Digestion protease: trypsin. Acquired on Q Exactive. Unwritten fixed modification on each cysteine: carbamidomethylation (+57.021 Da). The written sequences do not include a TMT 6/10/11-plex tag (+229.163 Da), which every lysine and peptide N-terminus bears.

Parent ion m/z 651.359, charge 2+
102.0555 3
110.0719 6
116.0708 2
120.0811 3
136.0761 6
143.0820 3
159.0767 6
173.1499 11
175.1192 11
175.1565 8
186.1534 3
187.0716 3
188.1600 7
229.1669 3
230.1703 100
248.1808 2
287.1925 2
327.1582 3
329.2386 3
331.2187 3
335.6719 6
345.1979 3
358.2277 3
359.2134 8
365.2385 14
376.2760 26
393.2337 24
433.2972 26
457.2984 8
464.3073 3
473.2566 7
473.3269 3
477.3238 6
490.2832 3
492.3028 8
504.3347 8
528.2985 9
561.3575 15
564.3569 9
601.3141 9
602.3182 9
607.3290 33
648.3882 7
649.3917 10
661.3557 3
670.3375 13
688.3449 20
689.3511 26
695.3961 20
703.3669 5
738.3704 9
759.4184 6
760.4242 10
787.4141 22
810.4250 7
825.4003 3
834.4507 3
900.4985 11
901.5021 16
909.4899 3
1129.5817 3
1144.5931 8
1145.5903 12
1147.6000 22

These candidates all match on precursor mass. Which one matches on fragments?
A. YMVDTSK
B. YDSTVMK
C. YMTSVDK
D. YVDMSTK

YVDMSTK, labeled D.

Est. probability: 99%
Assigned peaks: 376.2760 is y1, 477.3238 is y2, 564.3569 is y3, 695.3961 is y4, 810.4250 is y5, 909.4899 is y6, 393.2337 is b1, 492.3028 is b2, 607.3290 is b3, 738.3704 is b4, 825.4003 is b5, 365.2385 is a1, 464.3073 is a2, 136.0761 is imm Y, 230.1703 is tag ion